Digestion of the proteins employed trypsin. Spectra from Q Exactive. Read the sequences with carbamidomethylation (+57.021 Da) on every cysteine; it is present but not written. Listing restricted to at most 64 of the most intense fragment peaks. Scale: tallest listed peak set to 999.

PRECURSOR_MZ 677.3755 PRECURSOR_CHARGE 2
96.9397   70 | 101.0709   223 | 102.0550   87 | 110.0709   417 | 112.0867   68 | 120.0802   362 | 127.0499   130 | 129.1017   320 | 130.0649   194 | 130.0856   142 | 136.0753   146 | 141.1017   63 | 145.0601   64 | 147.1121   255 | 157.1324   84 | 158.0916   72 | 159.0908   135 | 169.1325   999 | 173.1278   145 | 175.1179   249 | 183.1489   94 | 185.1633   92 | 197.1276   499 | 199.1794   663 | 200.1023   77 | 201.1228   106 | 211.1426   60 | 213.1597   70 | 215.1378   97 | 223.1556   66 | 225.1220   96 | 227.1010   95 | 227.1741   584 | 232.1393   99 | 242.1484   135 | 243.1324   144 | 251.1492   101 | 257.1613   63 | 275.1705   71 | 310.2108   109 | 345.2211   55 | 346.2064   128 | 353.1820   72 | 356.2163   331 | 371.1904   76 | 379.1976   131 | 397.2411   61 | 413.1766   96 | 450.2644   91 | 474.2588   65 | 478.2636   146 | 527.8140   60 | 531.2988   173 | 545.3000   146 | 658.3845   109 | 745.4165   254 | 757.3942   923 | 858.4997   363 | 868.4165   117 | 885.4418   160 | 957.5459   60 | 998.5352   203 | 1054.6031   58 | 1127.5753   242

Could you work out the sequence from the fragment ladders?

A neutral mass of 1352.736 Da follows from the precursor at m/z 677.3755 with charge 2+.

y series, read from the C-terminus, beginning at water plus a proton (19.018):
y1 175.1179: +156.1001 = R
y2 232.1393: +57.0214 = G
y3 345.2211: +113.0818 = L/I
y4 531.2988: +186.0777 = W
y6 757.3942: +226.0954 = a gap consistent with E + P
y7 885.4418: +128.0476 = Q
y8 998.5352: +113.0934 = L/I
y9 1127.5753: +129.0401 = E
Remaining mass between the last y ion and MH+: 226.17 = a gap consistent with L/I + L/I

b series read N-terminus first; origin at a proton (1.007):
b2 227.1741: +226.1668 = a gap consistent with L/I + L/I
b3 356.2163: +129.0422 = E

From these steps alone: <gap 226.1668>ELQ<gap 226.0954>WLGR. L = Leu or Ile.

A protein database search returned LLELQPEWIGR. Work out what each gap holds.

LL weighs 226.168, for the gap of 226.1668.
PE weighs 226.095, for the gap of 226.0954.
Its calculated mass is 1352.745 Da, and the precursor gives 1352.736.

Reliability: 0.99
Labelled peaks:
ion	m/z
Q immonium	101.0709
E immonium	102.0550
R-NH3 immonium	112.0867
y1-NH3	158.0916
W immonium	159.0908
y1	175.1179
a2	199.1794
b2	227.1741
y2	232.1393
y3	345.2211
int(ELQ-H2O)	353.1820
b3	356.2163
int(ELQ)	371.1904
y6^2	379.1976
int(PEW)	413.1766
y4	531.2988
y6	757.3942
y7-NH3	868.4165
y7	885.4418
y8	998.5352
y9	1127.5753
Apparently also in the isolation window: QAVPVLSLAQAQK (2+), giving y1 147.1121, b2 200.1023, y2 275.1705, y3 346.2064, y5 545.3000, y6 658.3845, y7 745.4165, y8 858.4997